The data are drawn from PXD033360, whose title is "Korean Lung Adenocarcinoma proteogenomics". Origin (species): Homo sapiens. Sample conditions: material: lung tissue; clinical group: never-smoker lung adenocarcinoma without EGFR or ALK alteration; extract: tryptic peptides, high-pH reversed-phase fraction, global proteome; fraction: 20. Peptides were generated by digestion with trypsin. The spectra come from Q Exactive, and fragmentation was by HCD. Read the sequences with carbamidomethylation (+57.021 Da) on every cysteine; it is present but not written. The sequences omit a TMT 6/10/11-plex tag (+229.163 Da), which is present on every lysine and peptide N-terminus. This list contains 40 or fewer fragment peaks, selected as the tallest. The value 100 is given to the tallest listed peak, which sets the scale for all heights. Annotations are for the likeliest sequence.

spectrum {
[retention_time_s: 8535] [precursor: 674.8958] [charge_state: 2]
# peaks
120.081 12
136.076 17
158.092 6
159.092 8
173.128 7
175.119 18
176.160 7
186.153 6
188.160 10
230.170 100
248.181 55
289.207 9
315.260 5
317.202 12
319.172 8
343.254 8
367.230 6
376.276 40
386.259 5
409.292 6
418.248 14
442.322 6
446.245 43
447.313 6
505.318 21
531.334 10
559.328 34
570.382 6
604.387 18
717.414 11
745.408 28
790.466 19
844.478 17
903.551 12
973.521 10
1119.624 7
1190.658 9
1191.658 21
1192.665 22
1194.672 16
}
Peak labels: 376.276 y1 +K | 505.318 y2 +E | 604.387 y3 +V | 790.466 y4 +W | 903.551 y5 +L | 317.202 b1 +S | 446.245 b2 +E | 559.328 b3 +L | 745.408 b4 +W | 844.478 b5 +V | 973.521 b6 +E | 289.207 a1 | 418.248 a2 | 531.334 a3 | 717.414 a4 | 159.092 immonium W | 230.170 whole tag
Peptide matches:
- SELWVEK	0.99
Modifications: only the fixed ones
Molecular formula: C57[13C]8H103N11[15N]2O17
Calculated mass: 1347.7804 Da
Bonds covered: 6 of 6
From protein: Inositol 1,4,5-trisphosphate-gated calcium channel ITPR2 (ITPR2, Q14571)
Taxon: Homo sapiens
Precursor neutral mass: 1347.777 Da
Order not shown by the fragments: none